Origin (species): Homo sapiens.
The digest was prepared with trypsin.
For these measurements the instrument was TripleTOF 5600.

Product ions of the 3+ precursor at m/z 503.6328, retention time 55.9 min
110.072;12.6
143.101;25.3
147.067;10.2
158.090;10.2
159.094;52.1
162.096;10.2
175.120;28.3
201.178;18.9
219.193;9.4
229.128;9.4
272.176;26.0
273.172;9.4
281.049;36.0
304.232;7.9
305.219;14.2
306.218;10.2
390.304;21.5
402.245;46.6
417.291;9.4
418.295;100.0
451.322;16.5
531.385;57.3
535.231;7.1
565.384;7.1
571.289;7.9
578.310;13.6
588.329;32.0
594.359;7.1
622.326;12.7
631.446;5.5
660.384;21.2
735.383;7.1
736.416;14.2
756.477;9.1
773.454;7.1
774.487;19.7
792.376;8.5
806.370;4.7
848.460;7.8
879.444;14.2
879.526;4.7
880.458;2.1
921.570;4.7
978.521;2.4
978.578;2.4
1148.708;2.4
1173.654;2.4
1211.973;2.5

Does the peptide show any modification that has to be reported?
Yes, this peptide has an iTRAQ 8-plex tag on the N-terminus.

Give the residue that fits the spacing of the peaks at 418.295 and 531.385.
They sit 113.090 apart, and that matches leucine or isoleucine (L/I) (residue mass 113.084).

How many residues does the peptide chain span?
The peptide is 11 residues long.

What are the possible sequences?
[iTRAQ8plex]-LLVSGFWGVAR (99%)

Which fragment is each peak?
y1-17 158.090
immonium W 159.094
y1 175.120
y2-17 229.128
a1 390.304
y4 402.245
b1 418.295
b2 531.385
y5-17 571.289
y5 588.329
y6 735.383
b5-18 756.477
y8 879.444
b6 921.570
y9 978.521

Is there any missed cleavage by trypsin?
None were missed.

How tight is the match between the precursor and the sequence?
With a calculated m/z of 503.6345, the error comes to -3.5 ppm.